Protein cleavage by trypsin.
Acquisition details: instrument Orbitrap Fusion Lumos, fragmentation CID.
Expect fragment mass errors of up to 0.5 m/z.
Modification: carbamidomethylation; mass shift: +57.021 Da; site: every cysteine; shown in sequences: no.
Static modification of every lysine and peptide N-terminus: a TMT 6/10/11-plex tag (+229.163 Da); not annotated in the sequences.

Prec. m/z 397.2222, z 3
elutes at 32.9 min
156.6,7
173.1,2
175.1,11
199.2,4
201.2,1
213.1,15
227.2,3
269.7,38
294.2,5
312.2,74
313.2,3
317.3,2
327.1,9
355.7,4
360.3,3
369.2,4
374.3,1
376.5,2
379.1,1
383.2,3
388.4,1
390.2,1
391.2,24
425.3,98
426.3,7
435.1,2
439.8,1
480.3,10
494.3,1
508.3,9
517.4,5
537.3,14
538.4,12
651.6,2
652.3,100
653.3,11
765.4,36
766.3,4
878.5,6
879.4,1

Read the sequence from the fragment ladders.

Precursor m/z 397.2222 at 3+ works out to 1188.645 Da neutral mass.

The y ions, taken from the C-terminus, build up from water plus a proton (19.018):
y1 175.1: +156.1 = R
y2 312.2: +137.1 = H
y3 425.3: +113.1 = L/I
Going from the last y ion to the whole peptide (MH+): 764.4 = an unresolved gap

b series, N-terminal residue first, counted from a proton (1.007):
b1 317.3: +316.3 = S with the terminal +229.16
b2 480.3: +163.0 = Y
b3 537.3: +57.0 = G
b4 652.3: +115.0 = D
b5 765.4: +113.1 = L/I
b6 878.5: +113.1 = L/I
Mass difference, last b ion to MH+ minus H2O: 293.1 = a gap that could be H + R

The matching peptide is SYGDILHR; 1188.645 Da is its calculated mass. The mass differences alone cannot distinguish L from I.

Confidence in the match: secure
Explained peaks: 175.1: y1, 312.2: y2, 156.6: y2^2, 425.3: y3, 269.7: y4^2, 355.7: y6^2, 317.3: b1, 480.3: b2, 537.3: b3, 652.3: b4, 765.4: b5, 383.2: b5^2, 878.5: b6, 508.3: b7^2, 294.2: y2-18, 327.1: y5^2 or b4^2, 391.2: prec-18^3, 426.3: y3 iso1, 766.3: b5 iso1, 879.4: b6 iso1